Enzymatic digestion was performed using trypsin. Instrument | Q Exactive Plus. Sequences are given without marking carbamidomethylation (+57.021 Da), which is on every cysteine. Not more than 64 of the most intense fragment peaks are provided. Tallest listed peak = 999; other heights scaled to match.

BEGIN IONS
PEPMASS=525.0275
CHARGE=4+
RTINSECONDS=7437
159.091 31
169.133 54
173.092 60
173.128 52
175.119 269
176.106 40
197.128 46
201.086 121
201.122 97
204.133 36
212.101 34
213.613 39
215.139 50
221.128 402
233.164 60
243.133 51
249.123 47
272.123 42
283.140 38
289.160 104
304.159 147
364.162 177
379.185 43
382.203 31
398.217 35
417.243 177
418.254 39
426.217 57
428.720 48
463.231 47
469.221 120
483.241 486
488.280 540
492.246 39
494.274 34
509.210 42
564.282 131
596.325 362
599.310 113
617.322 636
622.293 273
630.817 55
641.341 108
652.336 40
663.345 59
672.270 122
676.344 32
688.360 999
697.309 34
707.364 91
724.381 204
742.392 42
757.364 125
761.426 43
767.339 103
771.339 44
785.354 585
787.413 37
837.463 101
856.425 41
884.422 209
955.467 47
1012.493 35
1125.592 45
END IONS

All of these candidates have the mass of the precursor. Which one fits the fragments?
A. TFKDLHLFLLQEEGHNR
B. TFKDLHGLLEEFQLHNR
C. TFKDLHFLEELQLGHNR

Candidate C. Ion types: b and y; matched: 8 for A, 7 for B and 12 for C.

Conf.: 0.99
Ions assigned: y4 at 483.241, a2 at 221.128, y5 at 596.325, b10-NH3^2 at 622.293, y1 at 175.119, y6 at 724.381, y2 at 289.160, y7 at 837.463, y6-NH3 at 707.364, y3 at 426.217, b10^2 at 630.817, b2 at 249.123, b6 at 742.392, b4 at 492.246, y3^2 at 213.613, internal LHF at 398.217, internal KDLH at 494.274